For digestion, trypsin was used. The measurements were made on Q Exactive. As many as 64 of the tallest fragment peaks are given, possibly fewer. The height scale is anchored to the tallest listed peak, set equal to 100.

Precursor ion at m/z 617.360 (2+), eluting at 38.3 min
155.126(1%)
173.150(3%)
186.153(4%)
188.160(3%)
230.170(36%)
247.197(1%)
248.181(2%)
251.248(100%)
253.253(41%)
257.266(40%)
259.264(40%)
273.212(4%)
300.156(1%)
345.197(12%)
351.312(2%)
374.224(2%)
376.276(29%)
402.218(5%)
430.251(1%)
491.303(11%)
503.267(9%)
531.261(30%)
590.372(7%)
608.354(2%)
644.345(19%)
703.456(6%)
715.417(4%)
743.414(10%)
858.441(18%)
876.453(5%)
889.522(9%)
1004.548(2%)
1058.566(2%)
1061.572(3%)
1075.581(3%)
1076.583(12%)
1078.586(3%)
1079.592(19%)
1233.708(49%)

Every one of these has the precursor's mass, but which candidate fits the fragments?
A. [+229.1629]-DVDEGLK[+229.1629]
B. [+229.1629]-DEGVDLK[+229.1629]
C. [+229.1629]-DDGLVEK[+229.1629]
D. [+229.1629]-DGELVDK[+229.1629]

Answer: D, [+229.1629]-DGELVDK[+229.1629].

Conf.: 99%
Peak assignments:
230.170	intact tag
300.156	internal-GEL
345.197	b1
374.224	a2
376.276	y1
402.218	b2
491.303	y2
503.267	a3
531.261	b3
590.372	y3
608.354	parent-H2O²⁺
644.345	b4
703.456	y4
715.417	a5
743.414	b5
858.441	b6
889.522	y6
1233.708	parent